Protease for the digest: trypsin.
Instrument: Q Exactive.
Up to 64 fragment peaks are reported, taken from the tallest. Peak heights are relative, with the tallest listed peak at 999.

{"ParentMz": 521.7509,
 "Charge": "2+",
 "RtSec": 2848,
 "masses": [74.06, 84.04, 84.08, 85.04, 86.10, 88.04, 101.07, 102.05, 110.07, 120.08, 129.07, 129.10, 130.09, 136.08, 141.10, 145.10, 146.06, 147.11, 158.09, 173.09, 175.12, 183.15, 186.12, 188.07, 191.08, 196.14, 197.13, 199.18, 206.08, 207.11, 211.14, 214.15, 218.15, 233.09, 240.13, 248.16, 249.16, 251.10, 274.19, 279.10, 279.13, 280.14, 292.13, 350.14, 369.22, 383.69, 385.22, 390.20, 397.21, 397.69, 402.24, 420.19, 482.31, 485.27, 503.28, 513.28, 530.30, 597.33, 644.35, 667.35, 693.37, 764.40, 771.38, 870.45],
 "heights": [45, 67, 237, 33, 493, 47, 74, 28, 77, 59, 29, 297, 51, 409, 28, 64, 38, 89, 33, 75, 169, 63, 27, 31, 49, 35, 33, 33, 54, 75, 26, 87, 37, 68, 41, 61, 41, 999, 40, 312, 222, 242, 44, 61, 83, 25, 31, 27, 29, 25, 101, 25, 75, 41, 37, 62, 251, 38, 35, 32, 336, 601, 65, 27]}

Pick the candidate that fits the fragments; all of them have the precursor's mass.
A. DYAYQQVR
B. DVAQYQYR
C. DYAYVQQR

Answer: A
Ion matches (b and y): 8 for A, 1 for B and 6 for C.

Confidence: high, 99%
Fragment annotation: 175.12 y1; 274.19 y2; 402.24 y3; 530.30 y4; 693.37 y5; 764.40 y6; 279.10 b2; 350.14 b3; 158.09 y1-NH3; 385.22 y3-NH3; 513.28 y4-NH3; 88.04 a1; 251.10 a2; 292.13 internal-YQ; 420.19 internal-YQQ; 84.04 immonium Q-NH3; 101.07 immonium Q; 136.08 immonium Y